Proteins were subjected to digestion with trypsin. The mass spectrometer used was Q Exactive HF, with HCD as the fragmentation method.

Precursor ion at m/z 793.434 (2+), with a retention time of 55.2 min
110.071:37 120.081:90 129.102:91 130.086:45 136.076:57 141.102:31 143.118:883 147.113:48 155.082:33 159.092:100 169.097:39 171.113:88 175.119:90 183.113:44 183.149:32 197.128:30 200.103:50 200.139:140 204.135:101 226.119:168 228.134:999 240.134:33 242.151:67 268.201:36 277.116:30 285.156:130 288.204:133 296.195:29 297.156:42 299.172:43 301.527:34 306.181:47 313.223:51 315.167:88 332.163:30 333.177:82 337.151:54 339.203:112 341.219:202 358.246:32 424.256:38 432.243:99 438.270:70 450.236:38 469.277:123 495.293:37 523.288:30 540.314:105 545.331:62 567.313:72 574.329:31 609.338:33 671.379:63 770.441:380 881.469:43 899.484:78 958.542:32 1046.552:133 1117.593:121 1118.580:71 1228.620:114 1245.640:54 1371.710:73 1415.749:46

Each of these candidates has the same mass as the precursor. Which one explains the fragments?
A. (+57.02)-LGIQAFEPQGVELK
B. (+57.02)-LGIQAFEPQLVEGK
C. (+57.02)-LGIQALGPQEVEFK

Candidate B, (+57.02)-LGIQAFEPQLVEGK. Tally of matched b and y ions: 13 for A, 16 for B and 10 for C.

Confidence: highly likely, 90%
Matched peaks: [(120.081, "F immonium"), (129.102, "y1-H2O+"), (130.086, "y1-NH3+"), (143.118, "a1+"), (147.113, "y1+"), (171.113, "b1+"), (200.103, "internal QA"), (200.139, "a2+"), (204.135, "y2+"), (226.119, "internal PQ"), (228.134, "b2+"), (242.151, "internal IQ"), (277.116, "internal FE"), (299.172, "internal GIQ"), (313.223, "a3+"), (315.167, "y3-H2O+"), (333.177, "y3+"), (339.203, "internal PQL"), (341.219, "b3+"), (432.243, "y4+"), (438.270, "internal PQLV"), (469.277, "b4+"), (523.288, "b5-NH3+"), (540.314, "b5+"), (545.331, "y5+"), (567.313, "internal PQLVE"), (770.441, "y7+"), (881.469, "y8-H2O+"), (899.484, "y8+"), (1046.552, "y9+"), (1117.593, "y10+"), (1228.620, "y11-NH3+"), (1245.640, "y11+"), (1415.749, "y13+")]